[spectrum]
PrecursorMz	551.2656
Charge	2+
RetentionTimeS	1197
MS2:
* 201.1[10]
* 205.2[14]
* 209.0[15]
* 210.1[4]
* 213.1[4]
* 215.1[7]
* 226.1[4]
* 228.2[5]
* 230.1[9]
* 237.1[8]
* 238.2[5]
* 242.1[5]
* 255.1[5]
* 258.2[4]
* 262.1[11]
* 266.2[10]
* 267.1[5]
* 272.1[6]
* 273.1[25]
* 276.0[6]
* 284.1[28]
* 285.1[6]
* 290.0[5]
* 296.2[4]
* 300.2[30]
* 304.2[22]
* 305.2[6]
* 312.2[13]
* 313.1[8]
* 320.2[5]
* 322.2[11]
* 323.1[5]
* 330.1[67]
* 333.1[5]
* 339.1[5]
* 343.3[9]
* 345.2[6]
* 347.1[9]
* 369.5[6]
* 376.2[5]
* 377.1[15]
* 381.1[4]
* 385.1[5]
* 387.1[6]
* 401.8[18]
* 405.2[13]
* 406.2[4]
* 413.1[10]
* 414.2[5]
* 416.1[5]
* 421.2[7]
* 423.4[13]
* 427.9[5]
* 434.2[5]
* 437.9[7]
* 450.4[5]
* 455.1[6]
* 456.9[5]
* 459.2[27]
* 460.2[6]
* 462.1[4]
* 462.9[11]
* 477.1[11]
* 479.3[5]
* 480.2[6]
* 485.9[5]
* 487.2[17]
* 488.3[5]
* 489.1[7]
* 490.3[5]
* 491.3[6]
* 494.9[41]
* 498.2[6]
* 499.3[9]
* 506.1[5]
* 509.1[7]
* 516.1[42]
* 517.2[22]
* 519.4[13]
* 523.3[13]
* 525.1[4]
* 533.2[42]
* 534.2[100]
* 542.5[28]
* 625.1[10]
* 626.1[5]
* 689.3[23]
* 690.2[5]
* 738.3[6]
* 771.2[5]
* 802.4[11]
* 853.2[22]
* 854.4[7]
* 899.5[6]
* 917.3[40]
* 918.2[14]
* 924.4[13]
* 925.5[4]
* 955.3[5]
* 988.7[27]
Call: LADLM[+15.9949]EEHK [0.99]
Formula: C46H76N12O17S | Error: -0.5 ppm | Matched intensity: 24% | Backbone bonds with an ion: 5 of 8 | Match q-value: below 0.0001 | Protein: Putative aldehyde dehydrogenase DhaS (dhaS, O34660) | Measured neutral mass: 1100.517 Da
Peak labels: 494.9 is y8²⁺, 917.3 is y7, 300.2 is b3, 284.1 is y2, 459.2 is y7²⁺, 988.7 is y8, 689.3 is y5 or b6, 401.8 is y6²⁺, 918.2 is y7 iso1, 802.4 is y6, 266.2 is y2-H2O, 413.1 is y3 or b4, 955.3 is b8

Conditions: Sample: Bacillus subtilis subsp. subtilis NCIB 3610 = ATCC 6051 = DSM 10. Experimental condition: strain: NCIB 3610; material: pellicle biofilm cells; time: 28 h. The protease here was trypsin. The method of fragmentation was HCD. Expect fragment mass errors of up to 0.5 m/z.